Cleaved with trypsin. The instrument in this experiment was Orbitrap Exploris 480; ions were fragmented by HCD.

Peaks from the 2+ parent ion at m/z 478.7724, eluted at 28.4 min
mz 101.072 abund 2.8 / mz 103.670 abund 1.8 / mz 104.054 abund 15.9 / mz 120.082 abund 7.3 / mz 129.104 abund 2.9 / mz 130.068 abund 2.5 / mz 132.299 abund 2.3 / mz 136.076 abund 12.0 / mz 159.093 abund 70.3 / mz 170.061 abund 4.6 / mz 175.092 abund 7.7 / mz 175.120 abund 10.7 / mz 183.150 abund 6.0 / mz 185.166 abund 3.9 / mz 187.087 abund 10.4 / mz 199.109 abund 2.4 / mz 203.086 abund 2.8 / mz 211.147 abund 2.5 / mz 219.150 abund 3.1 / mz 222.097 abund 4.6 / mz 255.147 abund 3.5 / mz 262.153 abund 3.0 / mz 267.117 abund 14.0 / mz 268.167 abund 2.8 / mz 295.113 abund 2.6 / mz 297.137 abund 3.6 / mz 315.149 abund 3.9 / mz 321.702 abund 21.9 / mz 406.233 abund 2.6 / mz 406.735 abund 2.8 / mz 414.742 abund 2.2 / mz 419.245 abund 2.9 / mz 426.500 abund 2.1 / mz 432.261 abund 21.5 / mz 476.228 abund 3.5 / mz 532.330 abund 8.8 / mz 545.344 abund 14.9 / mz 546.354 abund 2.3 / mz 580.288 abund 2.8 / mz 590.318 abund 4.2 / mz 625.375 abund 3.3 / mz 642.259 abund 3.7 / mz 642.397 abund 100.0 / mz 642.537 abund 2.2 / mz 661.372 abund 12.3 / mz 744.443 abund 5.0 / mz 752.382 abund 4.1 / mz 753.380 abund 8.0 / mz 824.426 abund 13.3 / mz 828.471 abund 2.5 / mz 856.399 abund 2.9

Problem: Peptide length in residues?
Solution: 9 residues.

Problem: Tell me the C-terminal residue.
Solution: That is arginine (R).

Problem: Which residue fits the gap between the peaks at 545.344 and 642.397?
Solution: The gap comes to 97.053. The residue that fits is proline (P), residue mass 97.053.

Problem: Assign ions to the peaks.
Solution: 175.12: y1 +R; 262.15: y2 +S; 432.26: y4 +GL; 545.34: y5 +L; 642.40: y6 +P; 321.70: y6++; 828.47: y7 +W; 414.74: y7++; 315.15: b3 +GAW; 625.38: y6-NH3; 406.23: y7-NH3++; 297.14: b3-H2O; 101.07: a2; 183.15: int(PL-CO); 211.15: int(PL); 268.17: int(PLG); 159.09: immonium W

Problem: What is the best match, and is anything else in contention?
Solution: GAWPLGLSR
Probability: 0.99
Close rivals: n/a

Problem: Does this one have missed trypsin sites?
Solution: There are none.